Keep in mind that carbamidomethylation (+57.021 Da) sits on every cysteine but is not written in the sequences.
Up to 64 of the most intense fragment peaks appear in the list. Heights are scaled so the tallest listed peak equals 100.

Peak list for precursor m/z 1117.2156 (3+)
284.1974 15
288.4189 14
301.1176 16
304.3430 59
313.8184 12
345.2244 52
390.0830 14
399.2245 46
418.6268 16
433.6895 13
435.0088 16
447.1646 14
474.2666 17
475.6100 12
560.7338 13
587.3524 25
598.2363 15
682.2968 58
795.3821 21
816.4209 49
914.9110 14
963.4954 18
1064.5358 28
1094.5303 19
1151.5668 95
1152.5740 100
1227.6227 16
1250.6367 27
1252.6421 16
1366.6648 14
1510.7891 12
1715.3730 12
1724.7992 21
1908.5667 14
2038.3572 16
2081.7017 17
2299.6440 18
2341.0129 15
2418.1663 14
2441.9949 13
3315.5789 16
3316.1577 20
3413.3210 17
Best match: VAIDPSTGNLHIMYITEEDVSTFNDLEGIR [0.90]
Molecular formula: C146H229N37O51S | Calculated mass: 3348.6184 Da | Mass error: +2.0 ppm | Share of listed intensity explained: 47% | Backbone bonds with an ion: 11 of 29 | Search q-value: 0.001 | Order not shown by the fragments: V1-I3, P5-I15, T16-D19, N24-D25, G28-R30
Peaks accounted for: 345.2244 -> y3 | 474.2666 -> y4 | 587.3524 -> y5 | 816.4209 -> y7 | 963.4954 -> y8 | 1064.5358 -> y9 | 1151.5668 -> y10 | 1250.6367 -> y11 | 1724.7992 -> y15 | 284.1974 -> b3 | 399.2245 -> b4 | 1152.5740 -> y10 13C

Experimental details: Digested with trypsin. Instrument: Q Exactive.